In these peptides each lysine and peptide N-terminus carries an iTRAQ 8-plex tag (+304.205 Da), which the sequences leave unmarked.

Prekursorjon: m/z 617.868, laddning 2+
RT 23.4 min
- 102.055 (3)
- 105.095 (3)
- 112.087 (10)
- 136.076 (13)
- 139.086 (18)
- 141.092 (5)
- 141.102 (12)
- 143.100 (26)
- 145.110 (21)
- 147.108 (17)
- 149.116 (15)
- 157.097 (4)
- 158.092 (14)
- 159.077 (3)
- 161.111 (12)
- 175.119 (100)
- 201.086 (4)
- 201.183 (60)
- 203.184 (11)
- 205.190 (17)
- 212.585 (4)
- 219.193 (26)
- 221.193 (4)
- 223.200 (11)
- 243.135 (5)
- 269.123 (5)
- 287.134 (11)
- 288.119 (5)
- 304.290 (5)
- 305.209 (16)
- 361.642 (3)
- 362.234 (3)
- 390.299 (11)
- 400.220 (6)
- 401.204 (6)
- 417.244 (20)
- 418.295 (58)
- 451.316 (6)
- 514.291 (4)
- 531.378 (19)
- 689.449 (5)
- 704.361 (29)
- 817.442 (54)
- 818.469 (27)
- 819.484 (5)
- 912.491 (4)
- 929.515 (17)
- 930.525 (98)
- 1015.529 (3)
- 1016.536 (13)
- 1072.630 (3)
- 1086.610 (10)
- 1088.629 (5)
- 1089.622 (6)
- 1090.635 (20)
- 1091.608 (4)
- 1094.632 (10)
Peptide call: LISAEIER
Chance of being right: 0.95
Elemental formula: C47[13C]7H95N14[15N]O17; Intensity explained: 40%; Bonds covered: 5 of 7; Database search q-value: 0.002; Protein match: KH domain-containing, RNA-binding, signal transduction-associated protein 1 (A0A3Q1GA28); Protein positions: 52-59; Protein's organism: Acanthochromis polyacanthus; Measured neutral mass: 1233.721 Da; Order taken from the database: S3-A4, I6-E7
Annotation:
102.06: immonium E
112.09: immonium R-NH3
158.09: y1-NH3
175.12: y1
287.13: y2-NH3
288.12: internal-SAE
305.21: whole tag
390.30: a1
400.22: y3-NH3
401.20: internal-ISAE
417.24: y3
418.30: b1
531.38: b2
689.45: b4
704.36: y6
817.44: y7

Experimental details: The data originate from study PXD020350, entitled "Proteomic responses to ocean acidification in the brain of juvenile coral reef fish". Sample source (organism): Acanthochromis polyacanthus. The sample: material: whole brain; time: juvenile, 5 weeks old; extract: protein, tryptic peptides, SCX fractionated; mixed channels: control and elevated CO2 (short-term, long-term, inter-generational) for sensitive and tolerant parental phenotypes. For digestion, trypsin was used. Mass spectrometer used: Q Exactive HF.